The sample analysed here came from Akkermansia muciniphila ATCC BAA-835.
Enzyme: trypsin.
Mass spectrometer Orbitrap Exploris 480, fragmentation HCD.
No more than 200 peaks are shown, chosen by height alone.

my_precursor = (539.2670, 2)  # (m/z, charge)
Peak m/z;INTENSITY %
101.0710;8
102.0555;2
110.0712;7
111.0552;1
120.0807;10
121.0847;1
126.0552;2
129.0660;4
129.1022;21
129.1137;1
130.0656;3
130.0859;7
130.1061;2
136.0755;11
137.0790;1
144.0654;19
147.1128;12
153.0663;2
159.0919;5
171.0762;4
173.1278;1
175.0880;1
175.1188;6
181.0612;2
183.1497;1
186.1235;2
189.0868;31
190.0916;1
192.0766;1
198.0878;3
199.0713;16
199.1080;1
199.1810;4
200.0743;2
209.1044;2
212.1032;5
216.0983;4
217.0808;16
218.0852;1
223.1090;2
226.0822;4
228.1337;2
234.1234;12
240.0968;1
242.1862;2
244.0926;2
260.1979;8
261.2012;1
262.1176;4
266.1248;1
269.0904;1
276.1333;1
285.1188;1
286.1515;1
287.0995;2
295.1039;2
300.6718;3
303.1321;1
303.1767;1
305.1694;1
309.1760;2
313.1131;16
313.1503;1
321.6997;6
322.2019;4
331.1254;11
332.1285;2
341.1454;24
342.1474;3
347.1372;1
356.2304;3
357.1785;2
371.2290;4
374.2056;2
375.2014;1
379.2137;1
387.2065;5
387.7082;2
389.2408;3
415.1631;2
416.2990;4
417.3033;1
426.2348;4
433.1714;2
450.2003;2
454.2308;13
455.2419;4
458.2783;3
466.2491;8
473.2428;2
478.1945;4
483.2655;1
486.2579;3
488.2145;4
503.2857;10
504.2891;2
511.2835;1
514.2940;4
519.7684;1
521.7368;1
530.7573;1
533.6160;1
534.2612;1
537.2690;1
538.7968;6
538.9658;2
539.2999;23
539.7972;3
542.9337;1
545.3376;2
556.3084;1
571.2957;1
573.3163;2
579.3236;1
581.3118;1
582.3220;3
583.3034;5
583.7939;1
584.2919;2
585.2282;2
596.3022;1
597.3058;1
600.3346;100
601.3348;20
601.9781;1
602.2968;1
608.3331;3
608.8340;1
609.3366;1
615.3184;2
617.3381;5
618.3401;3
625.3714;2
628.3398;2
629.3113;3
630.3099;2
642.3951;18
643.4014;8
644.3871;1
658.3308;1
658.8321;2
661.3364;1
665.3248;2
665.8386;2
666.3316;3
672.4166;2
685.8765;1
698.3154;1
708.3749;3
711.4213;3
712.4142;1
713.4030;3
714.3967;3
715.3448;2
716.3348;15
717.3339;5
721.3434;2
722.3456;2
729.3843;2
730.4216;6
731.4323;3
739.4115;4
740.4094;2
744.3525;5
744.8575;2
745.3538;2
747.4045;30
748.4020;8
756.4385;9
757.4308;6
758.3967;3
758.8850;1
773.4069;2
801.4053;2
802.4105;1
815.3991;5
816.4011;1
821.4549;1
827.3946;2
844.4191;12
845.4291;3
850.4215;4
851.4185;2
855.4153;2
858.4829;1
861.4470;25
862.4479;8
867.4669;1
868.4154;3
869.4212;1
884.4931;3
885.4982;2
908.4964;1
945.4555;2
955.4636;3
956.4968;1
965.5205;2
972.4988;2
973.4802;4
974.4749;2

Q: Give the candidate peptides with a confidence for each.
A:
1. DTNFPNEIK, 99%

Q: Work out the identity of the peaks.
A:
- 147.1128: y1
- 260.1979: y2
- 389.2408: y3
- 503.2857: y4
- 600.3346: y5
- 300.6718: y5²⁺
- 747.4045: y6
- 374.2056: y6²⁺
- 861.4470: y7
- 217.0808: b2
- 331.1254: b3
- 478.1945: b4
- 129.1022: y1-H2O
- 130.0859: y1-NH3
- 242.1862: y2-H2O
- 371.2290: y3-H2O
- 486.2579: y4-NH3
- 582.3220: y5-H2O
- 583.3034: y5-NH3
- 844.4191: y7-NH3
- 473.2428: y8-NH3²⁺
- 199.0713: b2-H2O
- 313.1131: b3-H2O
- 189.0868: a2
- 303.1321: a3
- 450.2003: a4
- 530.7573: p-NH3²⁺
- 198.0878: internal TN-H2O
- 212.1032: internal PN
- 216.0983: internal TN
- 226.0822: internal NE-H2O
- 234.1234: internal NF-CO
- 244.0926: internal NE
- 262.1176: internal NF
- 341.1454: internal PNE
- 357.1785: internal NEI
- 454.2308: internal PNEI
- 488.2145: internal FPNE
- 102.0555: E immonium
- 120.0807: F immonium
- 121.0847: F immonium+i
- 190.0916: a2+i
- 200.0743: b2-H2O+i
- 218.0852: b2+i
- 261.2012: y2+i
- 332.1285: b3+i
- 342.1474: internal PNE+i
- 504.2891: y4+i
- 601.3348: y5+i
- 748.4020: y6+i
- 845.4291: y7-NH3+i
- 862.4479: y7+i
Likely also present: KVQFNLQNPELRK (3+, m/z 538.64): b3 356.2304, y3 416.2990, y4 545.3376, b5 617.3381, y5 642.3951, b6 730.4216, y6 756.4385, b7 858.4829, y7 884.4931